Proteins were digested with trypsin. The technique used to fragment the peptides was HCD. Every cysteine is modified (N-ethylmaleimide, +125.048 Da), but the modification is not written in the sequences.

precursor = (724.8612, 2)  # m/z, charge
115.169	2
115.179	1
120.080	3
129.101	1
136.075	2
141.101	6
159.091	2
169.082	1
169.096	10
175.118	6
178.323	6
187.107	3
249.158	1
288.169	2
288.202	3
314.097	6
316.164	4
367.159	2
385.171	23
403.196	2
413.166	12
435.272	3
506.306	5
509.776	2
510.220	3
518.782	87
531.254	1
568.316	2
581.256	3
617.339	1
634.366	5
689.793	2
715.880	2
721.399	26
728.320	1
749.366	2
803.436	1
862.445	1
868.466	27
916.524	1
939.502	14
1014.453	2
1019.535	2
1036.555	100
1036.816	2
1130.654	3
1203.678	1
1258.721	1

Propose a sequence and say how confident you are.
[-17.0265]-QSDVPAFSQAFIR 0.99

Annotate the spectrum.
120.08 imm(F)
141.10 int(PA-28)
169.10 int(PA)
175.12 y1
288.20 y2
314.10 b3
316.16 int(PAF)
385.17 a4
403.20 int(PAFS)
413.17 b4
435.27 y3
506.31 y4
509.78 y9-18^2+
510.22 b5
518.78 y9^2+
531.25 int(PAFSQ)
568.32 y10^2+
581.26 b6
617.34 y5-17
634.37 y5
721.40 y6
728.32 b7
868.47 y7
939.50 y8
1014.45 b10
1019.54 y9-17
1036.56 y9